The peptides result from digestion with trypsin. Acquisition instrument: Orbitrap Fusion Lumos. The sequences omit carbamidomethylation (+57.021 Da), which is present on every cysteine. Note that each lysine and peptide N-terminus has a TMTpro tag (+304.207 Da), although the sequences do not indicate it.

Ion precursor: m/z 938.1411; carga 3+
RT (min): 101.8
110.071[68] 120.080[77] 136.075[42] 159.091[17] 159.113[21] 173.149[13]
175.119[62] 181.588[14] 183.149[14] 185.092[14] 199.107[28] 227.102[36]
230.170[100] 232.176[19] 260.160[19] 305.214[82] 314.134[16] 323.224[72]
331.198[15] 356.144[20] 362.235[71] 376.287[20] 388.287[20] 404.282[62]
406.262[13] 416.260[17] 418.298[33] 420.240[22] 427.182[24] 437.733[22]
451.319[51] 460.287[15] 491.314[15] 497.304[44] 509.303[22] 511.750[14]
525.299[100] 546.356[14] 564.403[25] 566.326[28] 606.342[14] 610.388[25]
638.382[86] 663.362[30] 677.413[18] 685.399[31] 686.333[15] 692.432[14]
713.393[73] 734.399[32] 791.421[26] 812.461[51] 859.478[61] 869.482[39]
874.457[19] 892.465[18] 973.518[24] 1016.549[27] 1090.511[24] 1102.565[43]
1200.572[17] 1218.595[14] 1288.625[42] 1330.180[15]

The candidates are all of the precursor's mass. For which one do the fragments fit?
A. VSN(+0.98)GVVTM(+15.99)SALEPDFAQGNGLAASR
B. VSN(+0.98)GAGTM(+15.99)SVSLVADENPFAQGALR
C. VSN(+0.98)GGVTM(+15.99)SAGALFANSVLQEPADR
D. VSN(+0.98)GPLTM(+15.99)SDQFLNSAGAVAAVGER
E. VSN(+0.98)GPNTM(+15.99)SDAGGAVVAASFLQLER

B
Totals of matched b and y ions: 5 for A, 13 for B, 5 for C, 5 for D and 6 for E.

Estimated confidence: near certain, 99%
Peaks accounted for: Imm-F = 120.080 | y1 = 175.119 | cleaved tag = 305.214 | a1 = 376.287 | b1 = 404.282 | y4 = 416.260 | b2 = 491.314 | b3 = 606.342 | b4 = 663.362 | b5 = 734.399 | b6 = 791.421 | y8 = 859.478 | b7-H2O = 874.457 | b7 = 892.465 | y9 = 973.518 | y10 = 1102.565 | y11-NH3 = 1200.572 | y12 = 1288.625